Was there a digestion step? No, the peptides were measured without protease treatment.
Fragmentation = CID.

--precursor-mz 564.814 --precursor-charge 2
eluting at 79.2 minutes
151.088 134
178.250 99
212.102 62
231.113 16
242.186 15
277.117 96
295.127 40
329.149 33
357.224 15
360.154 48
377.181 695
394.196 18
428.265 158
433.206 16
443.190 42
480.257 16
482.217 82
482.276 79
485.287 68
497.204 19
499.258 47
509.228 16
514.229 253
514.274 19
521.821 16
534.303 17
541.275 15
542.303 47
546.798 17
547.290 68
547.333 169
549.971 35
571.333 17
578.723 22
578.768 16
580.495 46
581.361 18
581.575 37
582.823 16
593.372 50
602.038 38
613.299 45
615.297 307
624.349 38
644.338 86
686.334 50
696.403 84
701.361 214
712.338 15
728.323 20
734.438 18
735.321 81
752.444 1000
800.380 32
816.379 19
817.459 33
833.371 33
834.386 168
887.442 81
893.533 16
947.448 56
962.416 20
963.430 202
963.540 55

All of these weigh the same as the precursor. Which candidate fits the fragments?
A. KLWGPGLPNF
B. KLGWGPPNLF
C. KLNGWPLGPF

A

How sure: 99%
Annotated peaks: {"PN internal": 212.102, "b2": 242.186, "y3-NH3": 360.154, "y3": 377.181, "b3": 428.265, "b9++": 482.276, "b4": 485.287, "y5": 547.290, "y6": 644.338, "y7": 701.361, "b7-H2O": 734.438, "b7": 752.444, "y8": 887.442, "b9": 963.540}